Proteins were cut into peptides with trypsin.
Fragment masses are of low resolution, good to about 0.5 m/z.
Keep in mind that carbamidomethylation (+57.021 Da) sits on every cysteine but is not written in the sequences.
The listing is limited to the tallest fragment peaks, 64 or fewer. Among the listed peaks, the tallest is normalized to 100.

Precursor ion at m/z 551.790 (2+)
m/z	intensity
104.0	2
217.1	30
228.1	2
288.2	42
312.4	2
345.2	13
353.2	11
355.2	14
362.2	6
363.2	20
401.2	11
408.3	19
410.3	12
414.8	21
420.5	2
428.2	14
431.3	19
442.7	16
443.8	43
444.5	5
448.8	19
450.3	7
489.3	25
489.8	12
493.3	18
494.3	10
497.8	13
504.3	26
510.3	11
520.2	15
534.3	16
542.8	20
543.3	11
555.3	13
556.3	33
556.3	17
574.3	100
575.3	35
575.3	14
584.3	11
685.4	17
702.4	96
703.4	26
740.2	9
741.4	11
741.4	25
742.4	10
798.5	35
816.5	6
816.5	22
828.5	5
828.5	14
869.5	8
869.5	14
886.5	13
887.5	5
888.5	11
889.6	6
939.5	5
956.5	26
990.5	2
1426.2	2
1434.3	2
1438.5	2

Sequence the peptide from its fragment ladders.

The precursor ion at m/z 551.790 carries charge 2+, so its neutral mass is 1101.565 Da.

y ions read from the C-terminal end; the starting point is water plus a proton (19.018):
y 362.2: +343.2 = a gap, left open
y 574.3: +212.1 = a mass that would fit D + P, or L/I + V
y 702.4: +128.1 = K/Q
y 886.5: +184.1 = a mass that would fit A + L/I, or P + S
From the last y ion up to MH+: 216.1 = a mass that would fit D + T, or E + S

Starting from a proton (1.007), the b series reads from the N-terminus:
b2 217.1: +216.1 = a mass that would fit D + T, or E + S
b3 288.2: +71.1 = A
b4 401.2: +113.0 = L/I
b 741.4: +340.2 = a gap, left open
b 828.5: +87.1 = S
b 956.5: +128.0 = K/Q
The gap from the last b ion to the whole peptide (MH+, less water) is 128.1, which corresponds to K/Q

The steps fix {216.1}AL(K/Q){212.1}S(K/Q)(K/Q), where a mass stands for residues that they leave open. Read L as L or I.

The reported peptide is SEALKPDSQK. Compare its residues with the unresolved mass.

Gap 216.1 -> SE (216.075)
Gap 212.1 -> PD (212.080)
Calculated mass 1101.567 Da; observed 1101.565 Da.

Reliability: 0.99
Ion assignments:
| m/z | ion |
|---|---|
| 362.2 | y3 +SQK |
| 574.3 | y5 +PD |
| 702.4 | y6 +K |
| 408.3 | y7²⁺ +L |
| 886.5 | y8 +A |
| 443.8 | y8²⁺ |
| 217.1 | b2 +SE |
| 288.2 | b3 +A |
| 401.2 | b4 +L |
| 741.4 | b7 +KPD |
| 828.5 | b8 +S |
| 414.8 | b8²⁺ |
| 956.5 | b9 +Q |
| 345.2 | y3-NH3 |
| 556.3 | y5-H2O |
| 685.4 | y6-NH3 |
| 798.5 | y7-NH3 |
| 869.5 | y8-NH3 |
| 939.5 | b9-NH3 |
| 542.8 | p-H2O²⁺ |
| 575.3 | y5 isotope |
| 703.4 | y6 isotope |
| 742.4 | b7 isotope |
| 887.5 | y8 isotope |